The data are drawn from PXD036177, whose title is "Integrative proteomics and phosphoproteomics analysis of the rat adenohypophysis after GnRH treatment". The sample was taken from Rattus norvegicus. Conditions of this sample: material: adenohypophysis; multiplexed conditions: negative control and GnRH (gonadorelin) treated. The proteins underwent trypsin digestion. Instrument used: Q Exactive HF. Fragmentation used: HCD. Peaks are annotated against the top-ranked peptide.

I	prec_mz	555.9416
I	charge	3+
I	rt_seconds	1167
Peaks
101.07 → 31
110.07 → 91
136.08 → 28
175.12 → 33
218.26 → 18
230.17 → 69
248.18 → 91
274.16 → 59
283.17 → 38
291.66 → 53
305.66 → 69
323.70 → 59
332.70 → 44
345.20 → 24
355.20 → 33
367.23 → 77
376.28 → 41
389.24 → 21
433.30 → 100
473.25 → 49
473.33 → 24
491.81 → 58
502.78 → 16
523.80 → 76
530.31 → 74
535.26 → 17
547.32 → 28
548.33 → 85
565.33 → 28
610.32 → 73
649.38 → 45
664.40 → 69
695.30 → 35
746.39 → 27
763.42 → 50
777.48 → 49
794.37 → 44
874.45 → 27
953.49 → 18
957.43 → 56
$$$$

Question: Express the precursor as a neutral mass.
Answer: From (m/z − 1.00728) × 3 we get 1664.803 Da.

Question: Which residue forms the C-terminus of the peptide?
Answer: Arginine, R.

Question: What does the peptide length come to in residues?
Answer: It has 11 residues.

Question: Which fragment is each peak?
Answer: 175.12 [y1]; 535.26 [y4]; 695.30 [y5]; 794.37 [y6]; 957.43 [y7]; 345.20 [b1]; 473.25 [b2]; 610.32 [b3]; 305.66 [b3(2+)]; 355.20 [b4(2+)]; 101.07 [imm. Q]; 110.07 [imm. H]; 136.08 [imm. Y]; 230.17 [whole tag]

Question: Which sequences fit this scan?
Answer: [+229.1629]-DQHVYVC[+57.0215]TVC[+57.0215]R (high, 99%)
Further peaks fit a co-eluting peptide: [+229.1629]-HPTVLQNTDGK[+229.1629], charge 3, m/z 556.66; its peaks: 376.28 [y1]; 433.30 [y2]; 548.33 [y3]; 565.33 [b3]; 649.38 [y4]; 664.40 [b4]; 763.42 [y5]; 777.48 [b5]